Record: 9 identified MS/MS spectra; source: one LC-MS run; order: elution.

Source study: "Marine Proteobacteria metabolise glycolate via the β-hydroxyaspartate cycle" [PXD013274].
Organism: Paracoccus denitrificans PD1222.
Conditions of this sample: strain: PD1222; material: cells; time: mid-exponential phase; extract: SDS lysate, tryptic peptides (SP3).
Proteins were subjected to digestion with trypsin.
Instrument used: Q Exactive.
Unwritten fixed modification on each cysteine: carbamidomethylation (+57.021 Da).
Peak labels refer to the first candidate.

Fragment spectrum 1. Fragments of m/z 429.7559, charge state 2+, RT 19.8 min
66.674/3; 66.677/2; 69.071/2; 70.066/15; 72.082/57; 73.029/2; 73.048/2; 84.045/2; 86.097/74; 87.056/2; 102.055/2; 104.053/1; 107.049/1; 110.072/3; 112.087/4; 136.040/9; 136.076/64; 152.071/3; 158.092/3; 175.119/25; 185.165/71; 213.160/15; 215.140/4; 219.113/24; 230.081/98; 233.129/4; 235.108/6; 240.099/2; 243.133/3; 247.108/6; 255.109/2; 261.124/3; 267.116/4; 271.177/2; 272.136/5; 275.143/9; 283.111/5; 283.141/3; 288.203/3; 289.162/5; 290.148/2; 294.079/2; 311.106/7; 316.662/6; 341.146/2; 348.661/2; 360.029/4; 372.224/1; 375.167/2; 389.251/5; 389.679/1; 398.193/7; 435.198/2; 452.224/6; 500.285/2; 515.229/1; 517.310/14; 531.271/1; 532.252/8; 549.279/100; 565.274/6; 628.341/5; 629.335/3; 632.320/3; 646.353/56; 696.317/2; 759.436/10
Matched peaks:
y1 175.119
y2 288.203
y3 389.251
y4 517.310
y5 646.353
y6 759.436
b2 213.160
y1-NH3 158.092
y2-NH3 271.177
y3-NH3 372.224
y4-NH3 500.285
y5-H2O 628.341
a2 185.165
TI internal 215.140
IE internal 243.133
imm V 72.082
imm E-H2O 84.045
imm L/I 86.097
imm E 102.055
imm R-NH3 112.087
Proposed peptides:
  VIEQTIR - confident, 99%
From protein: Acetyl-coenzyme A carboxylase carboxyl transferase subunit beta (accD, A1B3I5)

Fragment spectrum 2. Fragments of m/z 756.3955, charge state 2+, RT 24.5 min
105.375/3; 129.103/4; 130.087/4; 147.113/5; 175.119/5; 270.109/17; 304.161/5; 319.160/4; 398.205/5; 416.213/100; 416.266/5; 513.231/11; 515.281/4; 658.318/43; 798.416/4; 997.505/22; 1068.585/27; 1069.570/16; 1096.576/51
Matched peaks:
y1 147.113
y3 319.160
y4 416.213
y5 515.281
b8 798.416
b10 997.505
b11 1096.576
y1-H2O 129.103
y1-NH3 130.087
y4-H2O 398.205
a11 1068.585
PGD internal 270.109
Proposed peptides:
  RSGPLTGEAQVPGDK - fairly confident, 90%
From protein: 3-phosphoshikimate 1-carboxyvinyltransferase (aroA, A1B474)

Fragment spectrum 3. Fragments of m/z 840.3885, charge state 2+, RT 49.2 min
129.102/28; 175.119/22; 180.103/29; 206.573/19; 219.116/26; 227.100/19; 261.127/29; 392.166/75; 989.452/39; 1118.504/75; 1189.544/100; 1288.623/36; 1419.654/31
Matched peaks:
y1 175.119
y10 989.452
y11 1118.504
y12 1189.544
y13 1288.623
y14 1419.654
b2 261.127
b3 392.166
Proposed peptides:
  IM(+15.99)MVAEDDTAGQVGAR - fairly confident, 90%
From protein: Amino acid/amide ABC transporter substrate-binding protein, HAAT family (Pden_3957, A1B929)

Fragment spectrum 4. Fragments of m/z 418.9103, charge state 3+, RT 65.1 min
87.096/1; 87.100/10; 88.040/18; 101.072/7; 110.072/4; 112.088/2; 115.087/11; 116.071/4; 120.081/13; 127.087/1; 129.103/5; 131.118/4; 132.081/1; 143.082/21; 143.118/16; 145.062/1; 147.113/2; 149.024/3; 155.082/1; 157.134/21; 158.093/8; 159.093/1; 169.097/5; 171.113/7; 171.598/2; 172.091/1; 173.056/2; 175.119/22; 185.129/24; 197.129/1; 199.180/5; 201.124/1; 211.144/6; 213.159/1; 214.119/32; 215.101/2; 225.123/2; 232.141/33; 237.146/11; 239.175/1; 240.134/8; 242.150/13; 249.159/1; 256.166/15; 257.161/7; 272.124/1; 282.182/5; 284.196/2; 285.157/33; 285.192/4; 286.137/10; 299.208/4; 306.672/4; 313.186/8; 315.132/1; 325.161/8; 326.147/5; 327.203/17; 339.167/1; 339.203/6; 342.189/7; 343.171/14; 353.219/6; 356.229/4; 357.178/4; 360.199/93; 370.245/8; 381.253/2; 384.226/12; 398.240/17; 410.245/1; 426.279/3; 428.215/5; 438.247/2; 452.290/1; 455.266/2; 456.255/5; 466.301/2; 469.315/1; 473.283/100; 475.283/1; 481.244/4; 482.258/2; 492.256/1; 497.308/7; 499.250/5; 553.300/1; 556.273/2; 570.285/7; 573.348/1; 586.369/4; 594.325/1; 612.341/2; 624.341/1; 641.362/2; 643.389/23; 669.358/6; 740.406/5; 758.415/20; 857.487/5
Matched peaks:
y1 175.119
y2 232.141
y3 360.199
y4 473.283
y4++ 237.146
y5 586.369
y6 643.389
y7 758.415
y8 857.487
b2 185.129
b3 256.166
b4 327.203
b5 398.240
b6 497.308
b7 612.341
b8 669.358
y1-NH3 158.093
y3-H2O 342.189
y3-NH3 343.171
y3-NH3++ 172.091
y4-NH3 456.255
y7-H2O 740.406
b7-H2O 594.325
a2 157.134
a4 299.208
a5 370.245
a6 469.315
a8 641.362
AA-CO internal 115.087
AA internal 143.082
AV-CO internal 143.118
DG-CO internal 145.062
AV internal 171.113
DG internal 173.056
AAA internal 214.119
VD internal 215.101
IQ internal 242.150
VDG internal 272.124
GLI internal 284.196
AAAA internal 285.157
AVD internal 286.137
AAAV internal 313.186
AAVD internal 357.178
imm D 88.040
imm Q 101.072
imm R-NH3 112.088
Proposed peptides:
  IAAAAVDGLIQGR - confident, 99%
From protein: Formyl transferase N-terminal domain-containing protein (Pden_0090, A1AY63)

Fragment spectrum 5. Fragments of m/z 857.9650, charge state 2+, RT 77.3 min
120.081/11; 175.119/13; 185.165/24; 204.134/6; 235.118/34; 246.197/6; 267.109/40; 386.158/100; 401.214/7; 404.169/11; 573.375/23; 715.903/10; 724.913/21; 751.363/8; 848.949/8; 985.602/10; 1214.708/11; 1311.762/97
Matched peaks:
y1 175.119
y5 573.375
y9 985.602
y11 1214.708
y12 1311.762
y13++ 724.913
b2 267.109
b3 404.169
y13-H2O++ 715.903
b3-H2O 386.158
HP internal 235.118
Proposed peptides:
  HEHPTQALLDALTIR - fairly confident, 90%
From protein: Aspartate carbamoyltransferase catalytic subunit (pyrB, A1B548)

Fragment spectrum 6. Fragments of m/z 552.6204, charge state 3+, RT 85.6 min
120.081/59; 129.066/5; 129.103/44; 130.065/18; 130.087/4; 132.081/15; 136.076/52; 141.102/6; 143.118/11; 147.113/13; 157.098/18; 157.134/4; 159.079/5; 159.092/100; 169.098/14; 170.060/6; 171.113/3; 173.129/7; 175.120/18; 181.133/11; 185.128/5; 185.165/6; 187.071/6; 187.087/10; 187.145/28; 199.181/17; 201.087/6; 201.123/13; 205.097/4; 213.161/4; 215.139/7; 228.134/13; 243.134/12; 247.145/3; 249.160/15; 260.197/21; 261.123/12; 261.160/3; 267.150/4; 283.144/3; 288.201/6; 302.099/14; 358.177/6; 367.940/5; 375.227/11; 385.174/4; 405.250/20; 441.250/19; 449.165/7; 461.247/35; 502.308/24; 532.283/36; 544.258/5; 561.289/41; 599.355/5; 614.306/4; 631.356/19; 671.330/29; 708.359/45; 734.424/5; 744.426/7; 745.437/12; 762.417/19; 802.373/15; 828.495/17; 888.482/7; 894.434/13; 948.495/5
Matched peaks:
y1 147.113
y2 260.197
y3 375.227
y5 561.289
y6 708.359
y7 894.434
b3 405.250
b4 502.308
b5 599.355
b6 762.417
b7 948.495
y1-H2O 129.103
y1-NH3 130.087
y5-NH3 544.258
a6 734.424
GE internal 187.071
FG internal 205.097
YP internal 261.123
GED internal 302.099
YPP internal 358.177
FGED internal 449.165
imm F 120.081
imm Y 136.076
imm W 159.092
Proposed peptides:
  KIYPPYWFGEDLK - confident, 99%

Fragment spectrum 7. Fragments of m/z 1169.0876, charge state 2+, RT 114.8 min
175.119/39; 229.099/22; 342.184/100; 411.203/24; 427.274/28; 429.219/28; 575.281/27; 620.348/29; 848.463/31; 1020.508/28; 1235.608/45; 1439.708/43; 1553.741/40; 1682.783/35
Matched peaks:
y1 175.119
y5 620.348
y7 848.463
y9 1020.508
y11 1235.608
y13 1439.708
y14 1553.741
y15 1682.783
b3 342.184
PMLS internal 429.219
Proposed peptides:
  LPMLSLENGFSQGDVEAFVQR - fairly confident, 90%
From protein: DNA ligase (ligA, A1B9F5)

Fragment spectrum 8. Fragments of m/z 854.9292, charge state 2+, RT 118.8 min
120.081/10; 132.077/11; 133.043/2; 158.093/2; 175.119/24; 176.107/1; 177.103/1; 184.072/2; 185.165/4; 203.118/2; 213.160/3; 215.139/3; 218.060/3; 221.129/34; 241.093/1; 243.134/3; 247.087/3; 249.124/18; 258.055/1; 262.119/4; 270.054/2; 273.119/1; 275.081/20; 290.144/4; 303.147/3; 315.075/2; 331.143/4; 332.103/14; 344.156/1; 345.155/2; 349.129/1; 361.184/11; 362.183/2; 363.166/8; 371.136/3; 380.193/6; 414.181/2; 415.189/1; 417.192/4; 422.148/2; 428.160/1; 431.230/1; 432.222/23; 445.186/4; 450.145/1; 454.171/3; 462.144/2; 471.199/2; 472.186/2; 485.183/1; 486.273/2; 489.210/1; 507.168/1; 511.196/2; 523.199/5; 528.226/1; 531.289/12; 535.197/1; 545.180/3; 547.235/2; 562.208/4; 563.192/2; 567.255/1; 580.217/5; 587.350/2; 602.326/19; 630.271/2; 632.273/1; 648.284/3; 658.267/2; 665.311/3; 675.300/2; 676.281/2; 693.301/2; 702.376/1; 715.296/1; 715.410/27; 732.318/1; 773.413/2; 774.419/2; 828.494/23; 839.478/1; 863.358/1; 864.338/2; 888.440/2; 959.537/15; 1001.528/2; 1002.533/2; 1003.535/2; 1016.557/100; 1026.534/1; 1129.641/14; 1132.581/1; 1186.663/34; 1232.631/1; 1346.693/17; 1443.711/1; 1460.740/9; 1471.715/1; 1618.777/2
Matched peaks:
y1 175.119
y2 290.144
y3 361.184
y4 432.222
y5 531.289
y6 602.326
y7 715.410
y8 828.494
y9 959.537
y10 1016.557
y11 1129.641
y12 1186.663
y13 1346.693
y14 1460.740
b2 249.124
b3 363.166
b4 523.199
b5 580.217
b6 693.301
y1-NH3 158.093
y2-NH3 273.119
y3-NH3 344.156
y4-NH3 415.189
y14-NH3 1443.711
b3-H2O 345.155
b5-H2O 562.208
b5-NH3 563.192
b6-NH3 676.281
b7-H2O 732.318
b8-H2O 863.358
b8-NH3 864.338
a2 221.129
a6 665.311
CG internal 218.060
NC-CO internal 247.087
FN internal 262.119
NC internal 275.081
CGI internal 331.143
NCG internal 332.103
FNC internal 422.148
NCGI internal 445.186
imm F 120.081
imm C(cam) 133.043
Proposed peptides:
  TFNCGIGMILAVAADR - confident, 99%
From protein: Phosphoribosylformylglycinamidine cyclo-ligase (purM, A1B8Z8)
Looks chimeric with: LVFMDSETFEQTELDADLLGER, charge 3, m/z 853.40; its peaks: b2 213.160, y5 587.350, y6 702.376, y7 773.413, y8 888.440, y9 1001.528

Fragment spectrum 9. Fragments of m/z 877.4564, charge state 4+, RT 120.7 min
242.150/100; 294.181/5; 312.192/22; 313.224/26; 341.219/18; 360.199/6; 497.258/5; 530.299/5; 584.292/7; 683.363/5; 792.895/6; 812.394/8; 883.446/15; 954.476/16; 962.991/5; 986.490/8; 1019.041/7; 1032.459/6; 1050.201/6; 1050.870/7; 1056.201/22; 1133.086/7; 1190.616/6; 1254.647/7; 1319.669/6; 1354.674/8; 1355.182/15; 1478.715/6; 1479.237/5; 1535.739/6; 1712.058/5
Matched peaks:
y4 360.199
y5 497.258
y6 584.292
y7 683.363
y8 812.394
y9 883.446
y10 954.476
y20++ 1019.041
y22++ 1133.086
y23++ 1190.616
y24++ 1254.647
y26++ 1354.674
y28++ 1478.715
y30+++ 1056.201
b3 242.150
b4 341.219
a4 313.224
PLT-H2O internal 294.181
PLT internal 312.192
PLTFA internal 530.299
y26++ isotope 1355.182
Proposed peptides:
  AGLVPLTFAEQDLDLCRPLSGLSVAAEVSHGAGR - fairly confident, 90%
From protein: HI0933 family protein (Pden_1232, A1B1E3)